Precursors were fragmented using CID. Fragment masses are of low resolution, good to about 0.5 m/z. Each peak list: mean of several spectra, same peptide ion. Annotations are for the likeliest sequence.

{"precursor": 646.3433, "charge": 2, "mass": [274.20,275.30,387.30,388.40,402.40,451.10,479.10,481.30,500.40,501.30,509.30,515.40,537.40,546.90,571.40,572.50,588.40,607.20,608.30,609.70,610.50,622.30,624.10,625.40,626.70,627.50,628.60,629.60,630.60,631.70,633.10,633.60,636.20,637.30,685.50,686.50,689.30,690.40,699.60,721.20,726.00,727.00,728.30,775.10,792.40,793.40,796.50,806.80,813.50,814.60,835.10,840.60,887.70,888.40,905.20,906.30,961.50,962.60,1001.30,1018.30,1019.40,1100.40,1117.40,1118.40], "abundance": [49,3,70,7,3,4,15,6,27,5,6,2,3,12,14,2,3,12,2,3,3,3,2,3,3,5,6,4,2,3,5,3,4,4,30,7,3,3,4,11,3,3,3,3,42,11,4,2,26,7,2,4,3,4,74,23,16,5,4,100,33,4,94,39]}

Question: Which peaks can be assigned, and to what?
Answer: 1018.30: b_8, 1117.40: b_9, 905.20: b_7, 387.30: y_3, 274.20: y_2, 792.40: b_6, 1118.40: b_9 isotope, 1019.40: b_8 isotope, 500.40: y_4, 906.30: b_7 isotope, 793.40: b_6 isotope, 388.40: y_3 isotope, 501.30: y_4 isotope, 888.40: b_7-NH3

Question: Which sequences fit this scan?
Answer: VYYNDHILVR
ID confidence: probable, 90%

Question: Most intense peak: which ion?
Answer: m/z 1018.30 is b_8: the first 8 residues (VYYNDHIL), charge 1+.

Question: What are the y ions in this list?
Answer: y2, y3 and y4.

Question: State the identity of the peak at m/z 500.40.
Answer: The signal at m/z 500.40 corresponds to y_4, namely the last 4 residues (ILVR), charge 1+.